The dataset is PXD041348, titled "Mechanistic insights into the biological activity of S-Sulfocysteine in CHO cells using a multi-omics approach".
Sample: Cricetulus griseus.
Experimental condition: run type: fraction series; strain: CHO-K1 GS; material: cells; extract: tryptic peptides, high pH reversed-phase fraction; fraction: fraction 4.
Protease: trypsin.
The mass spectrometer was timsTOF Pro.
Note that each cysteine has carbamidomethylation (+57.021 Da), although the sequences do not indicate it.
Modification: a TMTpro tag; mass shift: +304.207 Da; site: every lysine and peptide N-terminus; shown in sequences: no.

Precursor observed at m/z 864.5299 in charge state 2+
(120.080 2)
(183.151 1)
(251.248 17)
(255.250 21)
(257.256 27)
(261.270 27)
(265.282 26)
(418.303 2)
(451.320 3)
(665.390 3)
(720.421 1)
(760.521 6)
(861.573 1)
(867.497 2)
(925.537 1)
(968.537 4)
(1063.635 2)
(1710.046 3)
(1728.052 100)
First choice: ISSGAFTPLVK (0.90)
Elemental formula: C68[13C]14H136N14[15N]4O21; Mass error: -1.5 ppm; Matched intensity: 49%; Bonds covered: 5 of 10; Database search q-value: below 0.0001; Observed mass: 1727.045 Da; Residues whose order the peaks leave open: S2-A5, P8-V10
Fragment assignments: immonium F at 120.080 | b1 at 418.303 | y1 at 451.320 | b5 at 720.421 | y4 at 760.521 | y5 at 861.573 | b6 at 867.497 | b7 at 968.537 | precursor at 1728.052